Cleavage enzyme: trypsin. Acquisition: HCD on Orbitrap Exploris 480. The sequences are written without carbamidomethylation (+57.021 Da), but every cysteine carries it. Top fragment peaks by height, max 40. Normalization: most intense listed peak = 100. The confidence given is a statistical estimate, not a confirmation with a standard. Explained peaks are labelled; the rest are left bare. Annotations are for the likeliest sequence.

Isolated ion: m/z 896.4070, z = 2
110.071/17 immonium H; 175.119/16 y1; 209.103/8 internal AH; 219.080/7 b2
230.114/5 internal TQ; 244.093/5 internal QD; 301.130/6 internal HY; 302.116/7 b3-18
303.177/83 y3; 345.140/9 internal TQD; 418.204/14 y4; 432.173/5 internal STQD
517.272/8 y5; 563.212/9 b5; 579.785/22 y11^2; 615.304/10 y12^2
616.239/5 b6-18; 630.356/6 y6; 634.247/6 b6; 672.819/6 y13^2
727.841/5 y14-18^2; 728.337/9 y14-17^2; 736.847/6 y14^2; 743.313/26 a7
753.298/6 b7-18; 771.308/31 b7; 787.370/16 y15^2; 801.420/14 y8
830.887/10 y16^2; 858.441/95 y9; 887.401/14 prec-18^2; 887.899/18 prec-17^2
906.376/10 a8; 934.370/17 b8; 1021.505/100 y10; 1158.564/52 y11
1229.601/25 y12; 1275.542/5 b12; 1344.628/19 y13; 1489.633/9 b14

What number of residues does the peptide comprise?
Its length is 17 residues.

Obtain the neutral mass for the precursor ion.
1790.799 Da, which is the difference m/z − 1.00728 multiplied by 2.

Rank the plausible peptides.
MSTQDAHYGGNLVDGAR
Posterior probability: 0.99

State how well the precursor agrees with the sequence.
The calculated m/z is 896.4076, so the error is -0.6 ppm.

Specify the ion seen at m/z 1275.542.
Ion: b12. m/z: 1275.542. Corresponds to the first 12 residues (MSTQDAHYGGNL), charge 1+.